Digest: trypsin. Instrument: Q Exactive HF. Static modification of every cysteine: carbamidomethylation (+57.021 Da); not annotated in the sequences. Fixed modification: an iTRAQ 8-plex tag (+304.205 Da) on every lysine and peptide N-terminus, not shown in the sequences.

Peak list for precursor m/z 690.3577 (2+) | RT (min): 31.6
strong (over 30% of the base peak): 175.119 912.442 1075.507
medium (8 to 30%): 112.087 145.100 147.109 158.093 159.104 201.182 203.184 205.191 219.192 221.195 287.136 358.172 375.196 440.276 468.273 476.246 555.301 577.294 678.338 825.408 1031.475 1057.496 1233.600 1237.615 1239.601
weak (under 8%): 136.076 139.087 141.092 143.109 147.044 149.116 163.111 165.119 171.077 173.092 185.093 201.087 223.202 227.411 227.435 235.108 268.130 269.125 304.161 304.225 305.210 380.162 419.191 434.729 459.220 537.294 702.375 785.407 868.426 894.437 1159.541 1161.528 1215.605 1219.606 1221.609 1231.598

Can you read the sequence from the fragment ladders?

The neutral mass of the precursor (m/z 690.3577, 2+) is 1378.701 Da.

Series: y; read from: C-terminus; start: water plus a proton (19.018):
y1 175.119: +156.101 = R
y2 304.161: +129.042 = E
y3 375.196: +71.035 = A
y4 476.246: +101.050 = T
y5 577.294: +101.048 = T
y6 678.338: +101.044 = T
y7 825.408: +147.070 = F
y8 912.442: +87.034 = S
The whole peptide (MH+) lies 467.27 above the last y ion, matching Y with the terminal +304.21

Stepping through the b ions from the N-terminus, beginning from a proton (1.007):
b1 468.273: +467.266 = Y with the terminal +304.21
b2 555.301: +87.028 = S
b3 702.375: +147.074 = F

YSFTTTAER is the matched peptide, and its calculated mass is 1378.704 Da.

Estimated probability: 99%
Ion assignments:
175.12 → y1
912.44 → y8
468.27 → b1
678.34 → y6
577.29 → y5
440.28 → a1
825.41 → y7
112.09 → imm(R-NH3)
555.30 → b2
476.25 → y4
287.14 → y2-NH3
158.09 → y1-NH3
358.17 → y3-NH3
375.20 → y3
304.16 → y2
459.22 → y4-NH3
305.21 → whole tag
136.08 → imm(Y)
537.29 → b2-H2O
702.38 → b3
894.44 → y8-H2O
785.41 → b4-H2O